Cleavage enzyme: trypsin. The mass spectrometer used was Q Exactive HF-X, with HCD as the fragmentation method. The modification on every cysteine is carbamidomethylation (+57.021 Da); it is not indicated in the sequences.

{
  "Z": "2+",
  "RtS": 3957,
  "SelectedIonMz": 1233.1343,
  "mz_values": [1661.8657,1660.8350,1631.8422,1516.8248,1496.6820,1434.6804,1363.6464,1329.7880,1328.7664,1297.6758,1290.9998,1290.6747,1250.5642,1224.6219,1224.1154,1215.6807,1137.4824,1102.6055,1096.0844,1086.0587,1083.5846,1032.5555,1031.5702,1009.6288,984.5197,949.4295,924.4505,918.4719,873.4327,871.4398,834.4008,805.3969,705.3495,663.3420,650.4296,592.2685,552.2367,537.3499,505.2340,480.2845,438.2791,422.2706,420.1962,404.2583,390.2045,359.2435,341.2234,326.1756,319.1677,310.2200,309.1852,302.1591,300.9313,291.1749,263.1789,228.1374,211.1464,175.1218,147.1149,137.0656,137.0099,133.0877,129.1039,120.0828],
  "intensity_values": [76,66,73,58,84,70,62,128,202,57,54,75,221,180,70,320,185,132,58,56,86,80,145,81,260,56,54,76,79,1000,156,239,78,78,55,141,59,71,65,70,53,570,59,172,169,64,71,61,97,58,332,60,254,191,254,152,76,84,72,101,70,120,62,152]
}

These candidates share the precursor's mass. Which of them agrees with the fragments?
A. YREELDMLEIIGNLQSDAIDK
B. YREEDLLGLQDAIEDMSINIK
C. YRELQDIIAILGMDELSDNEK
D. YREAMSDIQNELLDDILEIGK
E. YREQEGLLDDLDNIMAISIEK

C, which is YRELQDIIAILGMDELSDNEK.

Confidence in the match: 99%
Labelled peaks: 129.1039 y1-H2O; 147.1149 y1; 302.1591 b2-H2O; 390.2045 y3; 505.2340 y4; 592.2685 y5; 705.3495 y6; 805.3969 b6; 834.4008 y7; 918.4719 b7; 949.4295 y8; 1031.5702 b8; 1102.6055 b9; 1137.4824 y10; 1215.6807 b10; 1224.1154 parent-H2O++; 1224.6219 parent-NH3++; 1250.5642 y11; 1328.7664 b11; 1363.6464 y12; 1434.6804 y13; 1516.8248 b13; 1631.8422 b14; 1660.8350 y15